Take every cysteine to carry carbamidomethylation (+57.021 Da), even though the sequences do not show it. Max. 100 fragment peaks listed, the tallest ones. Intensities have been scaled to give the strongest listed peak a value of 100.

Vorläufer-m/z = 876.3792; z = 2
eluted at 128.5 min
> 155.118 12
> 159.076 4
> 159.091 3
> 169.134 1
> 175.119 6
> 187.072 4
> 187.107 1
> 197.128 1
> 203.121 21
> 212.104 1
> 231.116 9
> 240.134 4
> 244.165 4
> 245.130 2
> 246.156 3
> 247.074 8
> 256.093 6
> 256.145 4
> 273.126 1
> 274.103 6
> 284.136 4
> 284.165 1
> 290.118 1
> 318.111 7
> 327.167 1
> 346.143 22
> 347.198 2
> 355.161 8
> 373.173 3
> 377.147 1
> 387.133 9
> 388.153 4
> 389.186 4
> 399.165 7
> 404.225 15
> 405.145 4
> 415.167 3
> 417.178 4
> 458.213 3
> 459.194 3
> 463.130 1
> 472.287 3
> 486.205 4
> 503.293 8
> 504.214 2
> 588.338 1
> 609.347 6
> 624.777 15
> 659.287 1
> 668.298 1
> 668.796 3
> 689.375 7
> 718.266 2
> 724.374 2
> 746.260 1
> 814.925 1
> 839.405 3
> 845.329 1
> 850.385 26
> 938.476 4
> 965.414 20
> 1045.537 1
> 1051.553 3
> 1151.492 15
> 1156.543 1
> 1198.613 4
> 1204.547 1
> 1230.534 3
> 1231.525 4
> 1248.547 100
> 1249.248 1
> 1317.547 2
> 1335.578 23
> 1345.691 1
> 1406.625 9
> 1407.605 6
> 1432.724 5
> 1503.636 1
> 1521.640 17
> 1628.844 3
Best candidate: unidentified
Observed mass: 1750.744 Da

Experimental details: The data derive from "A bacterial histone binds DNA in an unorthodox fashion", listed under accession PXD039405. Conditions of this sample: organism: Bdellovibrio bacteriovorus; material: cells; extract: whole cell extract; method: Q Exactive, HCD, 120 min gradient. Protease for the digest: trypsin. Fragmentation = HCD.